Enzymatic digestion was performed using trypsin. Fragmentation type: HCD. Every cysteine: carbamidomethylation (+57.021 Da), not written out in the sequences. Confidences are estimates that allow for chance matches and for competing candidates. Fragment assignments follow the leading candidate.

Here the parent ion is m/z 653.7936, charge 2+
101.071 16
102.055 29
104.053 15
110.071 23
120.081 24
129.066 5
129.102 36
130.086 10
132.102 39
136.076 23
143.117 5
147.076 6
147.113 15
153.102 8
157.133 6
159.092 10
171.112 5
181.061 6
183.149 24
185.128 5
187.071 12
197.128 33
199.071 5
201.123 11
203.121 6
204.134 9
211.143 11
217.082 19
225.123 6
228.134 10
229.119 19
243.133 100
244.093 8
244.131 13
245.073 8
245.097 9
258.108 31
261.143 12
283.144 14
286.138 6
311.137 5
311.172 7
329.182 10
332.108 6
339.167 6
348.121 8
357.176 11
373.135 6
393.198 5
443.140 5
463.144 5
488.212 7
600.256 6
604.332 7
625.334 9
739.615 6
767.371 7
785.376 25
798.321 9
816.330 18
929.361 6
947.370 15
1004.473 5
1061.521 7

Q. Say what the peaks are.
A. 132.102: y1 +L, 261.143: y2 +E, 187.071: b2 +AD, 258.108: b3 +A, 357.176: b4 +V, 600.256: b6 +QD, 816.330: b8 +SE, 947.370: b9 +M, 243.133: y2-H2O, 339.167: b4-H2O, 798.321: b8-H2O, 929.361: b9-H2O, 329.182: a4, 286.138: int DAV, 332.108: int DSE, 348.121: int SEM, 463.144: int DSEM, 101.071: Q immonium, 102.055: E immonium, 104.053: M immonium

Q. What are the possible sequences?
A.
1. ADAVQDSEMVEL (confidence 0.99)

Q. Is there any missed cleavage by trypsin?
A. Zero missed sites.

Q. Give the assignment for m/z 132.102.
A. m/z 132.102, ion y1, the last residue (L), charge 1+.